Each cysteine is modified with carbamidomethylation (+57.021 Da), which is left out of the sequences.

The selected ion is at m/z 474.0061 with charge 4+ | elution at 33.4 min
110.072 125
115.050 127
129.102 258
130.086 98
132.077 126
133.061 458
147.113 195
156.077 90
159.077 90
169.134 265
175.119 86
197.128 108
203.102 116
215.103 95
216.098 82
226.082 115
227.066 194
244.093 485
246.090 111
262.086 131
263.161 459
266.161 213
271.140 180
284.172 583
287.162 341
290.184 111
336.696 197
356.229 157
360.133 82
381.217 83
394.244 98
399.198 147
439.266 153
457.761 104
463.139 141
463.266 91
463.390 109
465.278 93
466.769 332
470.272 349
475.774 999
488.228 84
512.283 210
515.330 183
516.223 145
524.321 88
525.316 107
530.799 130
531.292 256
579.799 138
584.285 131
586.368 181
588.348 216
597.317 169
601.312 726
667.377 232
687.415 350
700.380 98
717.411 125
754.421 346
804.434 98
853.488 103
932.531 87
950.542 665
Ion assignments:
  110.072 Imm-H
  129.102 y1-H2O
  130.086 y1-NH3
  147.113 y1
  169.134 int. PV-CO
  197.128 int. PV
  215.103 int. VD
  216.098 int. DQ-CO
  244.093 int. DQ
  246.090 int. NM
  266.161 y2-H2O
  284.172 y2
  356.229 b2
  399.198 y3
  439.266 int. PVK[GG]
  466.769 y7-H2O++
  470.272 b3
  475.774 y7++
  488.228 int. K[GG]NM
  512.283 y4
  530.799 y8-H2O++
  531.292 y8-NH3++
  584.285 b4-NH3
  597.317 y9++
  601.312 b4
  667.377 int. PVK[GG]ID
  700.380 b5
  754.421 y5
  804.434 int. PVK[GG]IDH
  853.488 y6
  932.531 y7-H2O
  950.542 y7
Suggested sequence: LK[GG]NMVDQPVK[GG]IDHK
Match probability: 80%
Alternative assignments: -

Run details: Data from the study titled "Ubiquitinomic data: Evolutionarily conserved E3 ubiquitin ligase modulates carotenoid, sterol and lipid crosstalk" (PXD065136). The sample originates from Phaffia rhodozyma. The sample: strain: CBS 6938; genotype: wild type; material: cells; time: 12 h culture; extract: K-ε-GG ubiquitin remnant peptide enrichment. Protease for the digest: trypsin. Mass spectrometer Q Exactive HF-X, fragmentation HCD.